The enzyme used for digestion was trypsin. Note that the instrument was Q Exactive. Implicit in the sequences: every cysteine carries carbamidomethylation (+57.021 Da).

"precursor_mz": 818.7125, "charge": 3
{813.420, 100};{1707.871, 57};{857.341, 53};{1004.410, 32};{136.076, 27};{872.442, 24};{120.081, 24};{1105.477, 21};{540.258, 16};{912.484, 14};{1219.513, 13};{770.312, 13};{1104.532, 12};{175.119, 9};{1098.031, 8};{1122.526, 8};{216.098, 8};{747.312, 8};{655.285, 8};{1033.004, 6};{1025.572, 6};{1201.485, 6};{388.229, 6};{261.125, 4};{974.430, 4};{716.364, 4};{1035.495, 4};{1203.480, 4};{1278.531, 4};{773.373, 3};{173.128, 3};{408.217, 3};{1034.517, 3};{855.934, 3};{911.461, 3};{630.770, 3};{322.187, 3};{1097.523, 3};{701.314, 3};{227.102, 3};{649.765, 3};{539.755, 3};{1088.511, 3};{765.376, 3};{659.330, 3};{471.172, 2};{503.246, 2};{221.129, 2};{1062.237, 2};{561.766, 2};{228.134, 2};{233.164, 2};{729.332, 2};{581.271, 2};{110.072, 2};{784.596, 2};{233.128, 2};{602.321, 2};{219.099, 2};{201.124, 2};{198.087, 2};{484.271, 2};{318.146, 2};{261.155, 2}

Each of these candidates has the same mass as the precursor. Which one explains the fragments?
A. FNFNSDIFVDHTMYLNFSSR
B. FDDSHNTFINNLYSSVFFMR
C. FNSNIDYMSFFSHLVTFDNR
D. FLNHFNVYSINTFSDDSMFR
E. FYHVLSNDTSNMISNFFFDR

D. Matched b and y ion counts: 1 for A, 1 for B, 2 for C, 16 for D and 1 for E.

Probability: 99%
Interpreted peaks: 110.072: imm H; 120.081: imm F; 136.076: imm Y; 173.128: int. SI-CO; 175.119: y1; 198.087: int. NT-H2O; 201.124: int. SI; 216.098: int. NT; 228.134: int. LN; 233.164: a2; 261.155: b2; 322.187: y2; 540.258: y4; 561.766: b9(2+); 655.285: y5; 659.330: b5; 701.314: y12-H2O(2+); 770.312: y6; 773.373: b6; 857.341: y7; 872.442: b7; 1004.410: y8; 1035.495: b8; 1104.532: b9-H2O; 1105.477: y9; 1122.526: b9; 1201.485: y10-H2O; 1219.513: y10